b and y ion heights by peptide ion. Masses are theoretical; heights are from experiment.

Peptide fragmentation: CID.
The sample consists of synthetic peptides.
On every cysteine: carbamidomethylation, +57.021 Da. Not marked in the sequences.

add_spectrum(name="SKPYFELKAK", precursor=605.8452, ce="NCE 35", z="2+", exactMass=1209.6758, data=[(216.1343, 117, "b2"), (218.1499, 10, "y2"), (312.1630, 2, "b5 2+"), (313.1870, 3, "b3"), (346.2449, 10, "y3"), (368.2236, 1, "y6 2+"), (376.6843, 1, "b6 2+"), (433.2263, 1, "b7 2+"), (459.3289, 39, "y4"), (476.2504, 5, "b4"), (497.2738, 4, "b8 2+"), (498.2816, 501, "y8 2+"), (532.7924, 9, "b9 2+"), (562.3292, 22, "y9 2+"), (588.3715, 94, "y5"), (623.3188, 4, "b5"), (735.4399, 69, "y6"), (752.3614, 18, "b6"), (865.4454, 15, "b7"), (898.5033, 41, "y7"), (993.5404, 31, "b8"), (995.5560, 1000, "y8"), (1064.5775, 24, "b9")])

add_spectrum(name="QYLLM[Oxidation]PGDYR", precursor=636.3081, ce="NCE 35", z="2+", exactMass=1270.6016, data=[(292.1292, 35, "b2"), (304.1454, 3, "y5 2+"), (338.1823, 252, "y2"), (377.6631, 21, "y6 2+"), (405.2133, 71, "b3"), (434.2051, 33, "y7 2+"), (453.2092, 16, "y3"), (490.7471, 29, "y8 2+"), (518.2973, 34, "b4"), (572.2788, 26, "y9 2+"), (607.2834, 1000, "y5"), (665.3327, 97, "b5"), (754.3188, 279, "y6"), (762.3855, 1, "b6"), (819.4069, 4, "b7"), (867.4029, 121, "y7"), (934.4339, 89, "b8"), (980.4870, 102, "y8"), (1097.4972, 7, "b9"), (1143.5503, 3, "y9")])

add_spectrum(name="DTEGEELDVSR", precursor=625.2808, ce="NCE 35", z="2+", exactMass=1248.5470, data=[(175.1190, 1, "y1"), (217.0819, 79, "b2"), (262.1510, 543, "y2"), (295.1689, 1, "y5 2+"), (346.1245, 105, "b3"), (361.2194, 273, "y3"), (403.1460, 62, "b4"), (424.2114, 15, "y7 2+"), (476.2463, 908, "y4"), (517.2435, 655, "y9 2+"), (532.1885, 423, "b5"), (567.7673, 95, "y10 2+"), (589.3304, 708, "y5"), (661.2311, 308, "b6"), (718.3730, 985, "y6"), (774.3152, 485, "b7"), (847.4156, 279, "y7"), (889.3422, 210, "b8"), (904.4371, 1000, "y8"), (988.4106, 539, "b9"), (1033.4796, 287, "y9"), (1075.4426, 114, "b10")])

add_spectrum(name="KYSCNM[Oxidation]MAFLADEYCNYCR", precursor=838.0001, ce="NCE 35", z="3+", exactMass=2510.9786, data=[(270.1178, 61, "b4 2+"), (292.1656, 45, "b2"), (327.1392, 10, "b5 2+"), (335.1496, 112, "y2"), (379.1976, 5, "b3"), (400.6569, 152, "b6 2+"), (466.1772, 56, "b7 2+"), (468.1786, 119, "y6 2+"), (498.2129, 281, "y3"), (501.6957, 42, "b8 2+"), (532.6998, 103, "y7 2+"), (539.2283, 57, "b4"), (575.2299, 187, "b9 2+"), (590.2133, 106, "y8 2+"), (612.2559, 319, "y4"), (625.7319, 135, "y9 2+"), (631.7720, 254, "b10 2+"), (653.2712, 155, "b5"), (667.2905, 371, "b11 2+"), (682.2739, 196, "y10 2+"), (724.8040, 393, "b12 2+"), (755.8081, 337, "y11 2+"), (772.2865, 1000, "y5"), (789.3253, 665, "b13 2+"), (800.3066, 523, "b6"), (870.8569, 487, "b14 2+"), (930.3646, 172, "y14 2+"), (935.3499, 642, "y6"), (950.8723, 391, "b15 2+"), (1002.3842, 242, "b8"), (1007.8937, 305, "b16 2+"), (1064.3925, 203, "y7"), (1089.4254, 571, "b17 2+"), (1149.4526, 137, "b9"), (1169.4407, 562, "b18 2+"), (1179.4193, 344, "y8"), (1192.4491, 52, "y18 2+"), (1250.4565, 179, "y9"), (1262.5366, 155, "b10"), (1333.5737, 231, "b11"), (1363.5405, 56, "y10"), (1448.6007, 69, "b12"), (1510.6090, 18, "y11"), (1577.6433, 27, "b13"), (1740.7067, 16, "b14")])

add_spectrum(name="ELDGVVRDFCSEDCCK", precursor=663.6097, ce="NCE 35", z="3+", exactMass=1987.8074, data=[(243.1339, 15, "b2"), (291.6042, 1, "y4 2+"), (307.1435, 12, "y2"), (356.1255, 7, "y5 2+"), (358.1609, 5, "b3"), (399.6415, 45, "y6 2+"), (415.1823, 4, "b4"), (442.7273, 1, "b8 2+"), (467.1741, 36, "y3"), (479.6568, 64, "y7 2+"), (514.2507, 23, "b5"), (516.2615, 54, "b9 2+"), (553.1910, 24, "y8 2+"), (582.2010, 118, "y4"), (596.2768, 53, "b10 2+"), (610.7045, 14, "y9 2+"), (613.3192, 7, "b6"), (639.7928, 12, "b11 2+"), (688.7550, 300, "y10 2+"), (704.3141, 16, "b12 2+"), (711.2437, 73, "y5"), (738.2892, 1000, "y11 2+"), (761.8276, 17, "b13 2+"), (769.4203, 1, "b7"), (787.8234, 57, "y12 2+"), (798.2757, 280, "y6"), (816.3342, 130, "y13 2+"), (841.8429, 5, "b14 2+"), (873.8477, 361, "y14 2+"), (884.4472, 3, "b8"), (921.8582, 19, "b15 2+"), (930.3897, 6, "y15 2+"), (958.3063, 111, "y7"), (1031.5156, 4, "b9"), (1105.3748, 4, "y8"), (1191.5463, 1, "b10"), (1220.4016, 5, "y9"), (1278.5784, 1, "b11"), (1522.6478, 1, "b13")])

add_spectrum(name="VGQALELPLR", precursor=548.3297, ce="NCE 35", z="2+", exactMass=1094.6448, data=[(157.0972, 10, "b2"), (175.1190, 25, "y1"), (285.1557, 206, "b3"), (288.2030, 14, "y2"), (314.1949, 10, "y5 2+"), (356.1928, 208, "b4"), (385.2558, 728, "y3"), (406.2554, 1, "y7 2+"), (469.2769, 393, "b5"), (470.2847, 302, "y8 2+"), (498.3398, 663, "y4"), (598.3195, 263, "b6"), (627.3824, 1000, "y5"), (711.4036, 332, "b7"), (740.4665, 624, "y6"), (808.4564, 10, "b8"), (811.5036, 464, "y7"), (921.5404, 45, "b9"), (939.5622, 15, "y8"), (996.5837, 38, "y9")])

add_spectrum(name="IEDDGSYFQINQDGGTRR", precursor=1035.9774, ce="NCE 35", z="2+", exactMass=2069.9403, data=[(358.1609, 5, "b3"), (432.2677, 1, "y3"), (473.1878, 2, "b4"), (489.2892, 1, "y4"), (508.7652, 4, "y9 2+"), (530.2093, 7, "b5"), (546.3107, 224, "y5"), (572.7945, 6, "y10 2+"), (646.3287, 9, "y11 2+"), (661.3376, 7, "y6"), (771.3764, 8, "y13 2+"), (780.3046, 9, "b7"), (789.3962, 6, "y7"), (799.8871, 1000, "y14 2+"), (857.4006, 320, "y15 2+"), (903.4391, 4, "y8"), (914.9141, 96, "y16 2+"), (927.3730, 4, "b8"), (979.4354, 1, "y17 2+"), (1016.5232, 7, "y9"), (1055.4316, 16, "b9"), (1144.5818, 3, "y10"), (1168.5157, 16, "b10"), (1291.6501, 2, "y11"), (1410.6172, 5, "b12"), (1525.6442, 55, "b13"), (1541.7455, 1, "y13"), (1582.6656, 2, "b14"), (1828.8209, 1, "y16")])